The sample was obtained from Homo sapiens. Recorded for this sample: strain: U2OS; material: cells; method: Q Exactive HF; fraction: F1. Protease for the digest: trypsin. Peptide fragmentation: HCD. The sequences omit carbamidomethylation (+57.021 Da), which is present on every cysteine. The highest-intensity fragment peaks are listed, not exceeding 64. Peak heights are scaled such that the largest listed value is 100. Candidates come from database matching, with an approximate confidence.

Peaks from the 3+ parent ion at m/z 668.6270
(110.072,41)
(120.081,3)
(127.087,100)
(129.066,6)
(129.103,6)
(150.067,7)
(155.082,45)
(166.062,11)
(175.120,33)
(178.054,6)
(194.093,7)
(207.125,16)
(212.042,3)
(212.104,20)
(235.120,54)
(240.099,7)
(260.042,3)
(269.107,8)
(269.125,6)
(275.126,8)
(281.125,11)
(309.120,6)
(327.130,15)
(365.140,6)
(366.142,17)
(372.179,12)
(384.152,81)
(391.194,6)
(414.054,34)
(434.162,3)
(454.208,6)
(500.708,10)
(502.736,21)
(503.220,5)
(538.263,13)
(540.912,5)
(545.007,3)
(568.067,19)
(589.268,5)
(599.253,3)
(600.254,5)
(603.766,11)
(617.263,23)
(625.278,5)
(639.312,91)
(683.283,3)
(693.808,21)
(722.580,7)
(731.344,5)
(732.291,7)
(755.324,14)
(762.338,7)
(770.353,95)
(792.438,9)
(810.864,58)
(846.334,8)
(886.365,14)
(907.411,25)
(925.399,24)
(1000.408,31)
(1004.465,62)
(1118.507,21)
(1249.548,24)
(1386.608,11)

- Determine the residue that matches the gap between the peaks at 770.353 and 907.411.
  Peak-to-peak difference 137.058; matches histidine (H), residue mass 137.059.

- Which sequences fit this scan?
  * GPGGDPHHMNPHMTFSER - 99%

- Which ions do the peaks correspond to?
  immonium H at 110.072; immonium F at 120.081; a2 at 127.087; b2 at 155.082; y1 at 175.120; b3-H2O at 194.093; int. PH-CO at 207.125; b3 at 212.104; int. PH at 235.120; int. HM at 269.107; b4 at 269.125; int. HH at 275.126; int. PGGD at 327.130; b5-H2O at 366.142; int. PHH at 372.179; b5 at 384.152; y3 at 391.194; y7²⁺ at 454.208; b10²⁺ at 500.708; y8²⁺ at 502.736; int. PHHM at 503.220; y4 at 538.263; b7-H2O at 600.254; int. PHHMN at 617.263; y10²⁺ at 625.278; y5 at 639.312; b13²⁺ at 683.283; y11²⁺ at 693.808; b8 at 755.324; y12²⁺ at 762.338; y6 at 770.353; y13²⁺ at 810.864; b9 at 886.365; y7 at 907.411; y16²⁺ at 925.399; b10 at 1000.408; y8 at 1004.465; y9 at 1118.507; y10 at 1249.548; y11 at 1386.608